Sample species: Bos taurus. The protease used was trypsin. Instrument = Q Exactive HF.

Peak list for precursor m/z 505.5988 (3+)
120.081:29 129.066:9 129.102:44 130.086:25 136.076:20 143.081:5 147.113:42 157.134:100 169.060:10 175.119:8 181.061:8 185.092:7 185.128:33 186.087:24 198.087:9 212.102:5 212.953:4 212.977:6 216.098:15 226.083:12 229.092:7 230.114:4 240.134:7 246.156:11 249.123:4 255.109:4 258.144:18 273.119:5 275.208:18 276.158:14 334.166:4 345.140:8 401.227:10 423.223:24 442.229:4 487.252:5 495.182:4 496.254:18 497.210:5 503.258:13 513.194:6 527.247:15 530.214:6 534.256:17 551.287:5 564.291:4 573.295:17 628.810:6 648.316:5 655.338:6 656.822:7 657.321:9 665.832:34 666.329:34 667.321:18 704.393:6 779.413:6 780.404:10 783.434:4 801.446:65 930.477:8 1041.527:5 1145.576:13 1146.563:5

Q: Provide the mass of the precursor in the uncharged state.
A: In daltons, 1513.775, from (m/z − 1.00728) × 3.

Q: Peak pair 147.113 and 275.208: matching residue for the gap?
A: Peak-to-peak difference 128.095; matches lysine (K), residue mass 128.095.

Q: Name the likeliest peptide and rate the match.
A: ALGQSQEPSLNDKK
Estimated confidence: secure
Other possibilities: none

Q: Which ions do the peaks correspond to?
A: y1 at 147.113, y2 at 275.208, y6 at 704.393, y7 at 801.446, y7(2+) at 401.227, y10 at 1145.576, y10(2+) at 573.295, y12(2+) at 665.832, b2 at 185.128, y1-H2O at 129.102, y1-NH3 at 130.086, y4-NH3 at 487.252, y7-H2O at 783.434, y9-NH3 at 1041.527, y10-H2O(2+) at 564.291, y11-NH3(2+) at 628.810, y12-H2O(2+) at 656.822, y12-NH3(2+) at 657.321, a2 at 157.134, internal PS at 185.092, internal GQ at 186.087, internal QS-H2O at 198.087, internal QS at 216.098, internal GQS-H2O at 255.109, internal GQS at 273.119, internal SQE at 345.140, internal PSLND at 527.247, internal PSLNDK at 655.338, y12(2+)+i at 666.329

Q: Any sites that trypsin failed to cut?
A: Cleavage did not occur after K13; the total is 1.

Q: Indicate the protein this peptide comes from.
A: Na(+)/H(+) exchange regulatory cofactor NHE-RF3 (PDZK1, Q3T0X8), residues 104 to 117.

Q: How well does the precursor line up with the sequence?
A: The calculated m/z comes out at 505.5985, for an error of +0.6 ppm.